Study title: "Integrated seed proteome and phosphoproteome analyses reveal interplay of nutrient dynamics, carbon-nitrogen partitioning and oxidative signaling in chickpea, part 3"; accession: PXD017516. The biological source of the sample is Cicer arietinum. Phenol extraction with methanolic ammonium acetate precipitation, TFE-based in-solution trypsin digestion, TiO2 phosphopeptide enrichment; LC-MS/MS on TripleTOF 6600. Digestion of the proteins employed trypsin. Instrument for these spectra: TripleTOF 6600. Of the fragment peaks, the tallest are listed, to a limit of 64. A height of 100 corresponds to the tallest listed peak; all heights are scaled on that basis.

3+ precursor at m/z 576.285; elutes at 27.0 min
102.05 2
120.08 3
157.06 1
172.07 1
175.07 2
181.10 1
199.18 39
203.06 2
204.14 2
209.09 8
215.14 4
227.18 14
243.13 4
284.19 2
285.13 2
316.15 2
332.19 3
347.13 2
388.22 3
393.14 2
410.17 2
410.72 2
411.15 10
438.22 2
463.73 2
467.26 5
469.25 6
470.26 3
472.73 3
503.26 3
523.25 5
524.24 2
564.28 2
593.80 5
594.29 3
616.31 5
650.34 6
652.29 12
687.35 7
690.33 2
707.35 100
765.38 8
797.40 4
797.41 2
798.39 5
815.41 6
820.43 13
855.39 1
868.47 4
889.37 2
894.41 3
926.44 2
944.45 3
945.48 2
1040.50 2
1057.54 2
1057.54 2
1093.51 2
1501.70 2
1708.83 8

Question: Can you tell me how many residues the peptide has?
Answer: The peptide has 15 residues.

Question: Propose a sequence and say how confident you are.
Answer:
  QPSDLELEQAFHQGK, near certain

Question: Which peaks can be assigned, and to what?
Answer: 102.05: E immonium | 120.08: F immonium | 204.14: y2 | 209.09: b2-NH3 | 332.19: y3 | 410.17: b4-H2O | 411.15: b4-NH3 | 469.25: y4 | 472.73: y8^2 | 523.25: b5-H2O | 593.80: y10^2 | 616.31: y5 | 650.34: y11^2 | 652.29: b6-H2O | 687.35: y6 | 765.38: b7-H2O | 798.39: y7-NH3 | 815.41: y7 | 894.41: b8-H2O | 926.44: y8-H2O | 944.45: y8 | 1057.54: y9 | 1093.51: b10-H2O

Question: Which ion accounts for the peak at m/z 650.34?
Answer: The signal at m/z 650.34 is annotated y11^2: the last 11 residues (LELEQAFHQGK), charge 2+.

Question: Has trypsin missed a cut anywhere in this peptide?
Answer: None.

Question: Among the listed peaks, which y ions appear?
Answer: y2, y3, y4, y5, y6, y7, y8, y9, y10 and y11.